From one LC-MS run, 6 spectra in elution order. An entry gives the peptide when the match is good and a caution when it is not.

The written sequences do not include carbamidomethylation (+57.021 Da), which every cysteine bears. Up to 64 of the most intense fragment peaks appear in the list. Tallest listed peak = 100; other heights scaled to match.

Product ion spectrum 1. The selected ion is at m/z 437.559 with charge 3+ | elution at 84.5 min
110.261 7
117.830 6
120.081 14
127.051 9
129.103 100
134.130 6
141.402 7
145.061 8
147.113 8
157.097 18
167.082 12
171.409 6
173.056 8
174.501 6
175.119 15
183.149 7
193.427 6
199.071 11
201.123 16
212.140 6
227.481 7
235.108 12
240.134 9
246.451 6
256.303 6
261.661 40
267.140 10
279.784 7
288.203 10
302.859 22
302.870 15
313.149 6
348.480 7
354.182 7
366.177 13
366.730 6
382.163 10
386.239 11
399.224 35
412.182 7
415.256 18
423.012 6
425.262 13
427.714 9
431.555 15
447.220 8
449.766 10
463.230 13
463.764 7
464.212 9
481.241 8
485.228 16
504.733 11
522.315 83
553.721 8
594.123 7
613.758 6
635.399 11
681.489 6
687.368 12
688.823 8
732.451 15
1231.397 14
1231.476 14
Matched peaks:
m/z 175.119: y(1)
m/z 199.071: b(2)-NH3
m/z 261.661: y(4)²⁺
m/z 288.203: y(2)
m/z 366.730: y(6)²⁺
m/z 415.256: y(7)²⁺
m/z 425.262: y(3)
m/z 431.555: precursor-H2O³⁺
m/z 449.766: y(8)-H3PO4²⁺
m/z 481.241: b(5)-H3PO4
m/z 522.315: y(4)
m/z 635.399: y(5)
m/z 732.451: y(6)
Rank 1: QSVS(+79.97)PPIPHLR
Reliability: 0.99
Not ruled out: none
Stretches of unproven order: Q1-S4

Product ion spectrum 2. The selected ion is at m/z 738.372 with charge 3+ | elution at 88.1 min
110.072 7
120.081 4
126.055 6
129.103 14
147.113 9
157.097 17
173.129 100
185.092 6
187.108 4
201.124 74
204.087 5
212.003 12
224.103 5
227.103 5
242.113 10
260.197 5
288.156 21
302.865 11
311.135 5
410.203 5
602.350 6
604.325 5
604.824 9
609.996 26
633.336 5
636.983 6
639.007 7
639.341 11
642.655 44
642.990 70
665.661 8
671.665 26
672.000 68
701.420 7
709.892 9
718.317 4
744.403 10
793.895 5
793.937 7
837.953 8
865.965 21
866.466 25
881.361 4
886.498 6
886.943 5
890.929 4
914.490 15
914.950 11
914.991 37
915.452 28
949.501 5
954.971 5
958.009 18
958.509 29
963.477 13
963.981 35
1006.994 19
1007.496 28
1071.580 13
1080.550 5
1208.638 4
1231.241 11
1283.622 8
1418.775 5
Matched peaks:
m/z 110.072: imm. H
m/z 129.103: y(1)-H2O
m/z 147.113: y(1)
m/z 173.129: a(2)
m/z 201.124: b(2)
m/z 224.103: int. SPG-H2O
m/z 242.113: int. SPG
m/z 260.197: y(2)
m/z 288.156: b(3)
m/z 602.350: y(5)
m/z 604.824: y(11)²⁺
m/z 642.655: y(18)³⁺
m/z 642.990: y(18)³⁺ iso1
m/z 671.665: y(19)³⁺
m/z 701.420: y(6)
m/z 709.892: y(13)²⁺
m/z 744.403: y(14)-H3PO4²⁺
m/z 793.937: y(15)-H3PO4²⁺
m/z 865.965: y(17)-H3PO4²⁺
m/z 866.466: y(17)-H3PO4²⁺ iso1
m/z 886.498: y(8)
m/z 914.490: y(18)-H3PO4²⁺
m/z 914.950: y(17)²⁺
m/z 954.971: y(18)-NH3²⁺
m/z 958.009: y(19)-H3PO4²⁺
m/z 958.509: y(19)-H3PO4²⁺ iso1
m/z 963.477: y(18)²⁺
m/z 1006.994: y(19)²⁺
m/z 1007.496: y(19)²⁺ iso1
m/z 1071.580: y(10)
m/z 1208.638: y(11)
m/z 1418.775: y(13)
Rank 1: TVSPGSVS(+79.97)PIHGQGQVVENLK
Reliability: 0.99
Not ruled out: none
Stretches of unproven order: T1-V2, G5-S8, P9-I10, G12-Q13, G14-Q15, V17-N19

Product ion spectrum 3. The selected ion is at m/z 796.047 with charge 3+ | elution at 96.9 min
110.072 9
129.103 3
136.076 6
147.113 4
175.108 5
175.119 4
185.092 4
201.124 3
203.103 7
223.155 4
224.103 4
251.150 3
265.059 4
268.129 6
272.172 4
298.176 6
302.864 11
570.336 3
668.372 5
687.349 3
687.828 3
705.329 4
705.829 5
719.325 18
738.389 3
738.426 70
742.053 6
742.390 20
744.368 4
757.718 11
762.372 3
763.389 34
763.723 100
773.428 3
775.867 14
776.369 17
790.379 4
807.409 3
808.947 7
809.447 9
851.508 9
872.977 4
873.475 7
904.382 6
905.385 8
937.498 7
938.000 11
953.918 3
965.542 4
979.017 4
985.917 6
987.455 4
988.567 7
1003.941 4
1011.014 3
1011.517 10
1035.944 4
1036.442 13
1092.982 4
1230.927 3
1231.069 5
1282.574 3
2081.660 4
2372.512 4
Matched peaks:
m/z 110.072: imm. H
m/z 175.119: y(1)
m/z 265.059: b(2)
m/z 268.129: b(3)-H3PO4
m/z 570.336: y(6)
m/z 719.325: b(14)-H3PO4²⁺
m/z 738.426: y(8)
m/z 763.389: precursor-H3PO4³⁺
m/z 773.428: y(16)²⁺
m/z 775.867: b(15)-H3PO4²⁺
m/z 776.369: b(15)-H3PO4²⁺ iso1
m/z 808.947: y(17)²⁺
m/z 809.447: y(17)²⁺ iso1
m/z 851.508: y(9)
m/z 872.977: y(18)²⁺
m/z 873.475: y(18)²⁺ iso1
m/z 937.498: y(19)²⁺
m/z 938.000: y(19)²⁺ iso1
m/z 979.017: y(20)-CH4SO²⁺
m/z 988.567: y(10)
m/z 1011.014: y(20)²⁺
Rank 1: S(+79.97)PTM(+15.99)EQAVQTASAHLPAPAAVGR
Reliability: 0.85
Not ruled out: SPT(+79.97)M(+15.99)EQAVQTASAHLPAPAAVGR 0.10
The site of the modification is ambiguous.
Stretches of unproven order: S1-P2, V8-A13, P16-A17, P18-G22

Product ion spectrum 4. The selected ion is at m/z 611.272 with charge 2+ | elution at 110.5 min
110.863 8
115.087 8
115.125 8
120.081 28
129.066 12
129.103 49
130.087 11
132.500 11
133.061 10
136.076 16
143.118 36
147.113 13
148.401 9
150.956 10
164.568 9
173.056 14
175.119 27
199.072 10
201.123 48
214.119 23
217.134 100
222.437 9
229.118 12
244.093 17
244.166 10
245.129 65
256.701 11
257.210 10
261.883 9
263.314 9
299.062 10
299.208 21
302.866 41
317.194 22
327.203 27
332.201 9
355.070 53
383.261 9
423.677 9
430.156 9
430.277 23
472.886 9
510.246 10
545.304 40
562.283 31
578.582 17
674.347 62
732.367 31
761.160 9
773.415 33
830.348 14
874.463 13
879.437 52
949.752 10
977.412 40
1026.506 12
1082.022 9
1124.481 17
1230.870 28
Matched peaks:
m/z 120.081: imm. F
m/z 129.103: y(1)-H2O
m/z 130.087: y(1)-NH3
m/z 147.113: y(1)
m/z 217.134: a(2)
m/z 244.166: y(2)
m/z 245.129: b(2)
m/z 562.283: precursor-H3PO4²⁺
m/z 732.367: y(7)-H3PO4
m/z 830.348: y(7)
m/z 879.437: y(8)-H3PO4
m/z 977.412: y(8)
m/z 1026.506: y(9)-H3PO4
m/z 1124.481: y(9)
Rank 1: PFFGNTFS(+79.97)PK
Reliability: 0.75
Not ruled out: PFFGNT(+79.97)FSPK 0.20
The site of the modification is ambiguous.

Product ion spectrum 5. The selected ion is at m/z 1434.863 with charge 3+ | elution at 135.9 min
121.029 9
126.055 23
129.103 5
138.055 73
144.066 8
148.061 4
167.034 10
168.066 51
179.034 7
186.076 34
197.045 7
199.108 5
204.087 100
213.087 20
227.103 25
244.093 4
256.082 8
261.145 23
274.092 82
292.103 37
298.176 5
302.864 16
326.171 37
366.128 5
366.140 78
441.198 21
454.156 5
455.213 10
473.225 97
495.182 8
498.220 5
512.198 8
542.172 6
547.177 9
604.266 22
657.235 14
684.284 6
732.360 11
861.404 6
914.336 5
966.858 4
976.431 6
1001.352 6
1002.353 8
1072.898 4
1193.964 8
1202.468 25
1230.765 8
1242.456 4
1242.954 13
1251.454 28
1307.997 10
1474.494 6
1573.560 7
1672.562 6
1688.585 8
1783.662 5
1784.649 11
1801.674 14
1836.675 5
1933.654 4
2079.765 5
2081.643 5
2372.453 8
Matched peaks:
m/z 148.061: y(1)
m/z 244.093: int. DGA
m/z 261.145: y(2)
m/z 326.171: int. DLP
m/z 441.198: int. PEVD
m/z 455.213: y(4)-H2O
m/z 473.225: y(4)
m/z 498.220: int. PEVDG
m/z 604.266: y(5)
m/z 732.360: y(6)
m/z 861.404: y(7)
m/z 976.431: y(8)
m/z 1001.352: b(8)
m/z 1002.353: b(8) iso1
m/z 1202.468: y(22)-H3PO4²⁺
m/z 1242.456: y(22)-H2O²⁺
m/z 1242.954: y(22)-NH3²⁺
m/z 1251.454: y(22)²⁺
m/z 1307.997: y(23)²⁺
m/z 1474.494: b(13)
m/z 1573.560: b(14)
m/z 1688.585: b(15)
m/z 1783.662: b(16)-H2O
m/z 1784.649: b(16)-NH3
m/z 1801.674: b(16)
m/z 1933.654: y(16)
Rank 1: FSEMMNNM(+15.99)GGDEDVDLPEVDGADDDSQDS(+79.97)DDEKMPDLE
Reliability: 0.40
Not ruled out: FSEMM(+15.99)NNMGGDEDVDLPEVDGADDDSQDS(+79.97)DDEKMPDLE 0.30; FSEM(+15.99)MNNMGGDEDVDLPEVDGADDDSQDS(+79.97)DDEKMPDLE 0.15; FSEMM(+15.99)NNMGGDEDVDLPEVDGADDDS(+79.97)QDSDDEKMPDLE 0.05
The site of the modification is ambiguous.

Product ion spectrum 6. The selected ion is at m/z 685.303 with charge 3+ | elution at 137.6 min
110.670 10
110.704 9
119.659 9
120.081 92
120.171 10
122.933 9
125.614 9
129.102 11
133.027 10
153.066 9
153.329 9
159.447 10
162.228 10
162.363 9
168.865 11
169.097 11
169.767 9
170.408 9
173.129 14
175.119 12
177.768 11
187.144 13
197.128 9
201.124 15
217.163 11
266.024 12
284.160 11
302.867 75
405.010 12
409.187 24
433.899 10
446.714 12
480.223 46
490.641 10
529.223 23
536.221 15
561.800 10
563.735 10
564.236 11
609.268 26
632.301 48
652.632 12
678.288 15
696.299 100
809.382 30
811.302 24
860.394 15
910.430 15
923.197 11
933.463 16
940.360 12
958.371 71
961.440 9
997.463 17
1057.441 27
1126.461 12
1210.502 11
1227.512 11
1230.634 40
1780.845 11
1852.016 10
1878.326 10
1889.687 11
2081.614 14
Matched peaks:
m/z 120.081: imm. F
m/z 153.066: y(2)-NH3²⁺
m/z 173.129: int. LS-CO
m/z 175.119: y(1)
m/z 201.124: int. LS
m/z 409.187: y(3)
m/z 446.714: y(8)-H2O²⁺
m/z 480.223: y(4)
m/z 609.268: y(5)
m/z 632.301: y(6)-CH4SO
m/z 678.288: y(6)-H2O
m/z 696.299: y(6)
m/z 809.382: y(7)
m/z 811.302: b(8)
m/z 860.394: b(9)-H3PO4
m/z 910.430: y(8)
m/z 933.463: y(9)-CH4SO
m/z 940.360: b(9)-H2O
m/z 958.371: b(9)
m/z 997.463: y(9)
m/z 1057.441: b(10)
m/z 1126.461: b(11)-H2O
m/z 1227.512: b(12)-H2O
Rank 1: T(+79.97)PSPSFGGFVSTLSEASM(+15.99)R
Reliability: 0.60
Not ruled out: TPS(+79.97)PSFGGFVSTLSEASM(+15.99)R 0.25; TPSPS(+79.97)FGGFVSTLSEASM(+15.99)R 0.10
The site of the modification is ambiguous.

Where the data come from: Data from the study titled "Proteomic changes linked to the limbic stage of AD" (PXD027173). The specimen is from Homo sapiens. Postmortem brain regions affected in the limbic stage of Alzheimer's disease (Braak III-IV) were compared with control brains by global proteomics, acetylation stoichiometry and phosphoproteomics. The regions are total hippocampus, CA1, entorhinal cortex and perirhinal cortex. Only 7 runs are deposited here, all from Alzheimer's disease tissue, mostly phosphoproteome runs. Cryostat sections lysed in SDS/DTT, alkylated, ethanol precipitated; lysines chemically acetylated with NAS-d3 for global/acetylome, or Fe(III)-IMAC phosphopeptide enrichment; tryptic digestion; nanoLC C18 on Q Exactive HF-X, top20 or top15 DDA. Conditions of this sample: material: brain tissue, entorhinal cortex; clinical group: Alzheimer's disease (Braak stage III-IV); extract: Fe(III)-IMAC phosphopeptide enrichment. Peptides were generated by digestion with trypsin. The data were collected using HCD fragmentation.